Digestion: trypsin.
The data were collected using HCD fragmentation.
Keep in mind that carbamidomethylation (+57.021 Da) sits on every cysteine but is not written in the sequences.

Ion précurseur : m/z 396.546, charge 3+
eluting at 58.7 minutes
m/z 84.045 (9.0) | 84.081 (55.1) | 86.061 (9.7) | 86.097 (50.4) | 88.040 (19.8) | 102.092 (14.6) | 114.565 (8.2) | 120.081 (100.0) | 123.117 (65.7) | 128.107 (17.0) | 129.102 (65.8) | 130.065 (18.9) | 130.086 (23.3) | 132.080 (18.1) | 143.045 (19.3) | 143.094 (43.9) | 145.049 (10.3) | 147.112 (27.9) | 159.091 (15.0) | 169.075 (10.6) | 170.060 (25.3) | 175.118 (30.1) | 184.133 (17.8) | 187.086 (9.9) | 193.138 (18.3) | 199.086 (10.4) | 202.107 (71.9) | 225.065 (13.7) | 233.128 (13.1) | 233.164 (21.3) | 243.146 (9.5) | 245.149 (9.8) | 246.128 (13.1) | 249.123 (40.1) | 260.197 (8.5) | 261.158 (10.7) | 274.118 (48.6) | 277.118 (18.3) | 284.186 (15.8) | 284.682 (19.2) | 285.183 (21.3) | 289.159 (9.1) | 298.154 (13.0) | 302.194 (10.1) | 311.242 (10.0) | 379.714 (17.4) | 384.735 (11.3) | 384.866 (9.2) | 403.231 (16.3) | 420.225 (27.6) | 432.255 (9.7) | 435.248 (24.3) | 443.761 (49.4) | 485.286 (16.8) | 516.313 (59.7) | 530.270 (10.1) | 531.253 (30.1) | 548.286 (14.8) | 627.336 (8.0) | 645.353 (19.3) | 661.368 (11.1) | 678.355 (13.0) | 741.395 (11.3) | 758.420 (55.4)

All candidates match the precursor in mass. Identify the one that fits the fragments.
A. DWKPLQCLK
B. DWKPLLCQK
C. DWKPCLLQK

The peptide is DWKPLQCLK (A).

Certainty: high, 99%
Assignments: 84.05 immonium Q-NH3; 84.08 immonium K-NH3; 86.10 immonium L/I; 88.04 a1; 129.10 y1-H2O; 130.09 y1-NH3; 147.11 y1; 159.09 immonium W; 260.20 y2; 274.12 a2; 379.71 y6 2+; 420.23 y3; 435.25 y7-NH3 2+; 443.76 y7 2+; 530.27 y4-H2O; 531.25 y4-NH3; 548.29 y4; 661.37 y5; 741.40 y6-NH3; 758.42 y6